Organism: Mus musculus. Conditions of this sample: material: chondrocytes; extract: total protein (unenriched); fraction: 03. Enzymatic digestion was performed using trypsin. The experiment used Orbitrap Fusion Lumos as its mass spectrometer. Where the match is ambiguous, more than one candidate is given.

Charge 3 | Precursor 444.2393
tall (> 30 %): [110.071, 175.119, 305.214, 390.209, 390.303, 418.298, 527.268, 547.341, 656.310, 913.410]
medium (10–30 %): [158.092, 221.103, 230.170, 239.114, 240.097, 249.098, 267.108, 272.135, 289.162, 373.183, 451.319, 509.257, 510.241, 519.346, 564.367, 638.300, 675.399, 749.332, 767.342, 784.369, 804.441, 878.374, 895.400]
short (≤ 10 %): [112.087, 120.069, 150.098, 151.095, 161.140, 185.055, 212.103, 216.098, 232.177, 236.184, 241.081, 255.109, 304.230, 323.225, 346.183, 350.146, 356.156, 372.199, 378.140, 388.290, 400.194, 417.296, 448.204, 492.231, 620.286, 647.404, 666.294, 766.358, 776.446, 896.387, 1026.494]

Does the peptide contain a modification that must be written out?
Yep: a TMTpro tag on the N-terminus.

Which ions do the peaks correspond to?
110.071 → imm. H
112.087 → imm. R-17
158.092 → y1-17
175.119 → y1
216.098 → internal TN
221.103 → internal HT-18
239.114 → internal HT
249.098 → internal EH-18
267.108 → internal EH
272.135 → y2-17
289.162 → y2
305.214 → intact tag
372.199 → y3-18
373.183 → y3-17
390.209 → y3
390.303 → a1
418.298 → b1
448.204 → y7-18(2+)
509.257 → y4-18
510.241 → y4-17
519.346 → a2
527.268 → y4
547.341 → b2
638.300 → y5-18
647.404 → a3
656.310 → y5
675.399 → b3
766.358 → y6-18
767.342 → y6-17
776.446 → a4
784.369 → y6
804.441 → b4
895.400 → y7-18
896.387 → y7-17
913.410 → y7

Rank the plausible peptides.
[TMTpro]-LEQEHTNR (99%)

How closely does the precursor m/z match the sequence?
Calculated m/z 444.2393 implies an error of -0.1 ppm.